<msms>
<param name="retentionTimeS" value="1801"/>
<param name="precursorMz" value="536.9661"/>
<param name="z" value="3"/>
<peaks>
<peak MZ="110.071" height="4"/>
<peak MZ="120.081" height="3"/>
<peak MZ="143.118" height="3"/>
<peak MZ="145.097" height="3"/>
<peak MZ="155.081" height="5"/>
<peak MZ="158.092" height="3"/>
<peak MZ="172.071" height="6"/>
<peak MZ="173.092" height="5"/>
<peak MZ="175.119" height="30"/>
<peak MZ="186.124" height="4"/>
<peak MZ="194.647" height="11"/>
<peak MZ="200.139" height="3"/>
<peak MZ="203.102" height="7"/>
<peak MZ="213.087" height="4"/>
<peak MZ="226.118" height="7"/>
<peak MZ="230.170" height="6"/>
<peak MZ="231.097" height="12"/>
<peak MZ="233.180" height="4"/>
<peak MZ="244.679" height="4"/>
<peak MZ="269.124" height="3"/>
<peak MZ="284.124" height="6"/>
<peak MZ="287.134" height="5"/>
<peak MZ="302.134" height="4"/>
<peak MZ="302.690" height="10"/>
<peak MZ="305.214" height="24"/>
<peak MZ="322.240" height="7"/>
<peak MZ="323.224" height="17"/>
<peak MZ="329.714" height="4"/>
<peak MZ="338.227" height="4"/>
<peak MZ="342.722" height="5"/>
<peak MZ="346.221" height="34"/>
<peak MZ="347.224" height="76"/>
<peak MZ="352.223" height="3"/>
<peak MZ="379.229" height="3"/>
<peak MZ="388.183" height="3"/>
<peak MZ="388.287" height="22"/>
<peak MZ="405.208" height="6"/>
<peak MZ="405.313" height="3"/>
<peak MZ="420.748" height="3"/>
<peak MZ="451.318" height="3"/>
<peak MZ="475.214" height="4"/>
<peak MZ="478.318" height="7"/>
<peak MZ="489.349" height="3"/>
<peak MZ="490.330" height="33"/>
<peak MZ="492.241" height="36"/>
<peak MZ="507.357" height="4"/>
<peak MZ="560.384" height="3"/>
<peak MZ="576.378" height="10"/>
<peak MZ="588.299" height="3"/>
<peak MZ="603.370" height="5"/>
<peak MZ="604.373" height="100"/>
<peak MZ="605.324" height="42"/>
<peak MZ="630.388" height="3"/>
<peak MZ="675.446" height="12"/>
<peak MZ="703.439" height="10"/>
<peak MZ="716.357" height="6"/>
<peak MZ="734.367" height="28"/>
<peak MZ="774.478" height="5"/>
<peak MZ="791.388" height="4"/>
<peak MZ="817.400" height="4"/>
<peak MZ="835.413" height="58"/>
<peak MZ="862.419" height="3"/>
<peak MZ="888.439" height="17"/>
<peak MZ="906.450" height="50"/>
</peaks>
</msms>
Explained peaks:
y1 175.119
y3 405.208
y4 492.241
y5 605.324
y6 734.367
y7 835.413
y8 906.450
b2 490.330
b3 604.373
b3^2 302.690
b4 703.439
b4^2 352.223
b5 774.478
y1-17 158.092
y2-17 287.134
y3-17 388.183
y4-17 475.214
y5-17 588.299
y6-18 716.357
y7-18 817.400
y8-18 888.439
b5-17^2 379.229
a1 405.313
a3 576.378
a4 675.446
internal-AT-28 145.097
internal-AT-18 155.081
internal-GN 172.071
internal-AT 173.092
internal-TE-28 203.102
internal-TE-18 213.087
internal-TE 231.097
internal-ATE-18 284.124
internal-ATE 302.134
whole tag 305.214
Candidate: K[+304.2071]GNVATEISTER
Reliability: 0.90
Other contenders: [+304.2071]-KGNVATEISTER, 0.05
Modified residues: a TMTpro tag on K1
Calculated monoisotopic mass: 1607.8803 Da
Error: -2.4 ppm
Explained intensity: 68%
Backbone bonds with an ion: 9 of 11
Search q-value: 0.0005
Source protein: Apolipoprotein B-100 (APOB, P04114)
Position in protein: 196-207
Residues whose order the peaks leave open: K1-G2, T10-E11

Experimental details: Taxonomy: Homo sapiens. Digest: trypsin. The instrument was Orbitrap Exploris 480, and the fragmentation method was HCD.